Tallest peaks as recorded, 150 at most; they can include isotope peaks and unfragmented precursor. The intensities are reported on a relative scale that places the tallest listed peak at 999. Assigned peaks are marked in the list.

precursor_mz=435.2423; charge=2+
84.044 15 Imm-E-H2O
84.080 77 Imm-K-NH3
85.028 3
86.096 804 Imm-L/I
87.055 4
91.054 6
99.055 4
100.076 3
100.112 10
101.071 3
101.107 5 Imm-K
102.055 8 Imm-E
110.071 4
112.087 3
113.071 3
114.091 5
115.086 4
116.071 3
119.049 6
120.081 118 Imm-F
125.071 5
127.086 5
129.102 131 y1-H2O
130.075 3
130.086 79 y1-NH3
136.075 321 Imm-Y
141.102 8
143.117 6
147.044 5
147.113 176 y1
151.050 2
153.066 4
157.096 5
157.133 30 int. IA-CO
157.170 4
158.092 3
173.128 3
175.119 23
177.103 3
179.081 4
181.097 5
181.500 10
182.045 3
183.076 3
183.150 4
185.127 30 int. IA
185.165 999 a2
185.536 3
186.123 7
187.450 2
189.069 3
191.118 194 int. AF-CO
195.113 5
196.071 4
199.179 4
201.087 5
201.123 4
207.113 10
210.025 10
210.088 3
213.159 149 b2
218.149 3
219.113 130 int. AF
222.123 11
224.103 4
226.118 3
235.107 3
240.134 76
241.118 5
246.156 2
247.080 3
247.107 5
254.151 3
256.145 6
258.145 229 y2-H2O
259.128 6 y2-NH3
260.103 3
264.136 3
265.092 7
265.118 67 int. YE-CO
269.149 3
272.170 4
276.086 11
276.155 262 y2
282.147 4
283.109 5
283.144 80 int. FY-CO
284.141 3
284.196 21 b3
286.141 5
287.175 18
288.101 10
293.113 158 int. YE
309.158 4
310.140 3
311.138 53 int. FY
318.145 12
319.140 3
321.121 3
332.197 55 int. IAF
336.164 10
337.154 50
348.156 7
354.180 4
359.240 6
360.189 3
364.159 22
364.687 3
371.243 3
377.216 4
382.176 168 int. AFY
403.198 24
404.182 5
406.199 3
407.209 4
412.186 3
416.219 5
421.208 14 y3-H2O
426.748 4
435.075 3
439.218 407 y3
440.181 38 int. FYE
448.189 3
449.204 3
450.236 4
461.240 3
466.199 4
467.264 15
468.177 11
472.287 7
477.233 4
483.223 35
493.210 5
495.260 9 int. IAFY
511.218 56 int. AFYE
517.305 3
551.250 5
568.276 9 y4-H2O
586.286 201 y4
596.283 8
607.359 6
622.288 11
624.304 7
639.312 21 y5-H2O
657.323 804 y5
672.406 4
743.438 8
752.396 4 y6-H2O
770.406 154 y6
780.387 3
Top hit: VIAFYEK 99%
Modified residues: none; Monoisotopic mass: 868.4695 Da; Mass error: +0.7 ppm; Backbone bonds with an ion: 6 of 6; Source protein: lactoylglutathione lyase (KIW84_050742, A0A9D4WKA8); Protein positions: 236-242; Precursor neutral mass: 868.470 Da

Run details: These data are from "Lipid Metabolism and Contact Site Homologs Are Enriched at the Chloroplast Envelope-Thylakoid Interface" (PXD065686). Sample species: Lathyrus oleraceus. Experimental condition: material: chloroplast membrane fraction; extract: sucrose gradient membrane fraction, in-gel tryptic digest. Protease for the digest: trypsin. Data acquired on Orbitrap Eclipse.